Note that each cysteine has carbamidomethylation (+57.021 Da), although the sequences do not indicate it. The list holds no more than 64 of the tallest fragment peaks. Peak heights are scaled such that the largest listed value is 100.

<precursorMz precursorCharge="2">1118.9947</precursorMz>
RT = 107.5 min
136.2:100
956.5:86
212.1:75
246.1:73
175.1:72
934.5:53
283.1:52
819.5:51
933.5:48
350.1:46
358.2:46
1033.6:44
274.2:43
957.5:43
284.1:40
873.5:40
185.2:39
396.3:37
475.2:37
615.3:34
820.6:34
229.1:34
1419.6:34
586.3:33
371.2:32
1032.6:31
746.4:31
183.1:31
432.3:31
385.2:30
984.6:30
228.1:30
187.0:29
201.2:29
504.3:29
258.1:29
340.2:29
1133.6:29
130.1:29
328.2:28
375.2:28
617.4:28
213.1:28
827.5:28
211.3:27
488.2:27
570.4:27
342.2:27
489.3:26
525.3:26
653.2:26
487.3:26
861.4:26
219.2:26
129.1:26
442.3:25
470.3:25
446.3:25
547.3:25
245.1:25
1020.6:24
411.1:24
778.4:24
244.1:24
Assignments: 175.1 is y1 +R | 246.1 is y2 +A | 432.3 is y4 +AD | 547.3 is y5 +D | 873.5 is y7 +YY | 187.0 is b2 +DA | 350.1 is b3 +Y | 819.5 is b8 | 228.1 is y2-H2O | 136.2 is Y immonium | 820.6 is b8 13C
Top hit: DAYVEAGLPWFDYYDADAR
Probability: 90%
Runners-up: n/a
Mods: none; Elemental formula: C104H137N23O33; Cleavages seen: 8 of 18; Residues whose order the peaks leave open: D1-A2, V4-L8, P9-D12, A16-D17

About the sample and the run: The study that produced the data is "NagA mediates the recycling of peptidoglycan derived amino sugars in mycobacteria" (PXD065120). Material from Mycolicibacterium smegmatis was analysed. Experimental condition: material: whole cells; medium: Middlebrook 7H9; time: mid-exponential phase (OD600 0.8); genotype: wild type. For digestion, trypsin was used. Which instrument? Orbitrap Fusion. Fragments were measured at unit resolution, so match them within 0.5 m/z.